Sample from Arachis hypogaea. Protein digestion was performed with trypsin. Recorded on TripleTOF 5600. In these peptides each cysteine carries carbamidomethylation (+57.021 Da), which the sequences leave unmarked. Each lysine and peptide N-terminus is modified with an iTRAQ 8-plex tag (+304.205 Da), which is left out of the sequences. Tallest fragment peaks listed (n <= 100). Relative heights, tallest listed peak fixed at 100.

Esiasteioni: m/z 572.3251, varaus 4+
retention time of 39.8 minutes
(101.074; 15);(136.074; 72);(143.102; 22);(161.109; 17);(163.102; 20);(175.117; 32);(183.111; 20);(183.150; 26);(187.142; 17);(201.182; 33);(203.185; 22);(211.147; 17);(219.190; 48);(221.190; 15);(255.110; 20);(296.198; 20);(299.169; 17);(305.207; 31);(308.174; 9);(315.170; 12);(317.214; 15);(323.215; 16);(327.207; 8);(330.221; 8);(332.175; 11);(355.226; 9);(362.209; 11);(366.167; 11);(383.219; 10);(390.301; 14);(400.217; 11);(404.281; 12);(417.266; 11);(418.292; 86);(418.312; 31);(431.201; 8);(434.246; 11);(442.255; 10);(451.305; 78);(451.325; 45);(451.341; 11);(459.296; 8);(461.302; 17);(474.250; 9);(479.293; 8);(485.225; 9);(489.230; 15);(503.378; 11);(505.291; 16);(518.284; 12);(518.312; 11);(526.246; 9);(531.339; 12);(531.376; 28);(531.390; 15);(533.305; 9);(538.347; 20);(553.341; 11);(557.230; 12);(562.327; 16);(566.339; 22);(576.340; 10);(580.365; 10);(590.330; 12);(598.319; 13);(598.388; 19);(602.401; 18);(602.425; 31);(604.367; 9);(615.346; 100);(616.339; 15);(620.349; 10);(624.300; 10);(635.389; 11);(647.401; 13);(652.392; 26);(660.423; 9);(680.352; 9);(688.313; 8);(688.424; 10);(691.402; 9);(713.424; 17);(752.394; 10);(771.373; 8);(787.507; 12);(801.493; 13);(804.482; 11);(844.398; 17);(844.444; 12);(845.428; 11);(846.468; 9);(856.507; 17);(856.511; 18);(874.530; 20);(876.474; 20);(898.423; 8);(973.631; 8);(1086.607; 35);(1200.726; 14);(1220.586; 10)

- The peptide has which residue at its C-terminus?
  K (lysine).

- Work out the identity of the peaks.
  y1 +K (451.33); y2 +F (598.39); y3 +D (713.42); y4 +Y (876.47); y6 +PI (1086.61); b1 +L (418.29); b2 +I (531.38); b3 +A (602.43); b5 +GQ (787.51); b6 +S (874.53); b7 +V (973.63); b9 +QV (1200.73); b6-H2O (856.51); a1 (390.30); a2 (503.38); internal-QSV (315.17); internal-VQV (327.21); internal-PIYD (489.23); immonium Q (101.07); immonium Y (136.07)

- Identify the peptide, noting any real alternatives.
  - LIAGQSVQVPIYDFK - 99%

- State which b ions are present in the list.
  b1, b2, b3, b5, b6, b7 and b9.

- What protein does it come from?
  Uridine kinase (Ahy_B06g084787, A0A444YSR8), residues 134 to 148; it is shared, with other genes numbering 1.

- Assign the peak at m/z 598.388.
  Peak at m/z 598.388, assigned y2: the last 2 residues (FK), charge 1+.

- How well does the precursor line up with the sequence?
  Error -23.2 ppm vs. calculated m/z 572.3384.